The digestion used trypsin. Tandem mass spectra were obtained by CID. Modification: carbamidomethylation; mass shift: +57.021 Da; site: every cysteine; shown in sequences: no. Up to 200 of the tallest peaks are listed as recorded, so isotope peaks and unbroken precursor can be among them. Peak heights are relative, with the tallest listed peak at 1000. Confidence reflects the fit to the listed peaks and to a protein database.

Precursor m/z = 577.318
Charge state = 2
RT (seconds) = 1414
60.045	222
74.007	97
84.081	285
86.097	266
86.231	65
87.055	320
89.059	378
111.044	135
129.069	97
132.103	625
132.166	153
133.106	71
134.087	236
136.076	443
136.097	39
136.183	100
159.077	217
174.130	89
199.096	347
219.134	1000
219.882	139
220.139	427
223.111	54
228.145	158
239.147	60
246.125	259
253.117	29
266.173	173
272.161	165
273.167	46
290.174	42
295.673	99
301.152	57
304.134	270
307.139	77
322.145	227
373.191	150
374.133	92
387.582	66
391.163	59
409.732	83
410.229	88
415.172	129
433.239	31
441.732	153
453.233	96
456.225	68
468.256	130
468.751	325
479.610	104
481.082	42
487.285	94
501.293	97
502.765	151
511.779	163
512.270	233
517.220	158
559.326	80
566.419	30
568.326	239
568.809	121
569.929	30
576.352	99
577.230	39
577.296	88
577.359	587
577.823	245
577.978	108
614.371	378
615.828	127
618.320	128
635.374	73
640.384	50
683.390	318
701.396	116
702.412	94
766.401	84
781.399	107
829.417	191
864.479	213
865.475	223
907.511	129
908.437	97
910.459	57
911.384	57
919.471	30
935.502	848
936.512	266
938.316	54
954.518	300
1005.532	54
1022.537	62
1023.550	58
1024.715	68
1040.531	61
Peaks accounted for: 132.103 y1 +L | 219.134 y2 +S | 290.174 y3 +A | 453.233 y4 +Y | 501.293 b4 | 614.371 b5 +L | 701.396 b6 +S | 864.479 b7 +Y | 935.502 b8 +A | 468.256 b8²⁺ | 1022.537 b9 +S | 511.779 b9²⁺ | 272.161 y3-H2O | 908.437 y8-H2O | 683.390 b6-H2O | 502.765 b9-H2O²⁺ | 907.511 a8 | 568.326 prec-H2O²⁺ | 568.809 prec-NH3²⁺ | 373.191 internal VCL | 60.045 S immonium | 84.081 K-NH3 immonium | 86.097 L/I immonium | 136.076 Y immonium | 133.106 y1 iso1 | 865.475 b7 iso1 | 936.512 b8 iso1
Candidate peptides:
* KVCLLSYASL (prob. 99%)
Mods: only the fixed ones | Formula: C52H88N12O15S | Backbone bonds with an ion: 6 of 9 | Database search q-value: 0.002 | Precursor neutral mass: 1152.621 Da | Specificity: one end was not made by the enzyme